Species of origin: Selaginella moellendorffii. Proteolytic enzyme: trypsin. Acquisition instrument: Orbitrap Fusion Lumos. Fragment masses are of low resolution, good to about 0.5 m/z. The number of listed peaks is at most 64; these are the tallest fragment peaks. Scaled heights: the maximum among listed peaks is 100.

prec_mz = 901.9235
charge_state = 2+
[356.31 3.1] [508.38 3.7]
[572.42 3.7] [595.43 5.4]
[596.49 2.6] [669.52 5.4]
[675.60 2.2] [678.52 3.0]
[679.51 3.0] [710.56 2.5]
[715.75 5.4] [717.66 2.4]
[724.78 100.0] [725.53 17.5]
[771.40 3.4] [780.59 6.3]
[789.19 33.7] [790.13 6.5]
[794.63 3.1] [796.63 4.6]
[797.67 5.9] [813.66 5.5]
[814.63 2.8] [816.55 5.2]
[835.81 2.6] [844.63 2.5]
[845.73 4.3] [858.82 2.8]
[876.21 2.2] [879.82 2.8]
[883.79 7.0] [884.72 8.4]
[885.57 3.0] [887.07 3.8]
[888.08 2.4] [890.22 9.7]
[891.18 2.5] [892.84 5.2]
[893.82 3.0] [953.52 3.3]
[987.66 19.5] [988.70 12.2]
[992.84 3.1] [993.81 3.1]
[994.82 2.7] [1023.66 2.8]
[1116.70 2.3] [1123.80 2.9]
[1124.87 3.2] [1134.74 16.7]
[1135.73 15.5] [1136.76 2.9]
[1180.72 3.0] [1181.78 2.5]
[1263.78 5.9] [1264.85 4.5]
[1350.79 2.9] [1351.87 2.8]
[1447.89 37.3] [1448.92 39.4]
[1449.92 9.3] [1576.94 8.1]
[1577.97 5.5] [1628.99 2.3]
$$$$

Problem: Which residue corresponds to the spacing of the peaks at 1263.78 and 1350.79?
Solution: Between the peaks lies a gap of 87.01, matching serine (S), for which the residue mass is 87.03.

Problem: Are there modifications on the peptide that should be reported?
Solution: Yes. Present: dioxidation on W10.

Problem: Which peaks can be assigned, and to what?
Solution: 508.38 y3 +FWR | 595.43 y4 +S | 813.66 y5 +W[+31.9898] | 987.66 y7 +SS | 1134.74 y8 +F | 1263.78 y9 +E | 1350.79 y10 +S | 1447.89 y11 +P | 724.78 y11^2 | 1576.94 y12 +E | 789.19 y12^2 | 845.73 y13^2 +I | 356.31 b3 +LIE | 669.52 b6 +PSE | 816.55 b7 +F | 1628.99 b13 | 796.63 y5-NH3 | 1116.70 y8-H2O | 1180.72 a10 | 596.49 y4 isotope | 814.63 y5 isotope | 988.70 y7 isotope | 1264.85 y9 isotope | 1351.87 y10 isotope | 1448.92 y11 isotope | 1577.97 y12 isotope

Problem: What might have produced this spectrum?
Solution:
  LIEPSEFSSW[+31.9898]SFWR (confidence 90%)

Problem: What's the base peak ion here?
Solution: The peak at m/z 724.78 is assigned to y11^2, which represents the last 11 residues (PSEFSSWSFWR), charge 2+.

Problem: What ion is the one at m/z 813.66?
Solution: The signal at m/z 813.66 corresponds to y5, namely the last 5 residues (WSFWR), charge 1+.

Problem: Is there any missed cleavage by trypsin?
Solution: Zero.

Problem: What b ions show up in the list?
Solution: b3, b6, b7 and b13.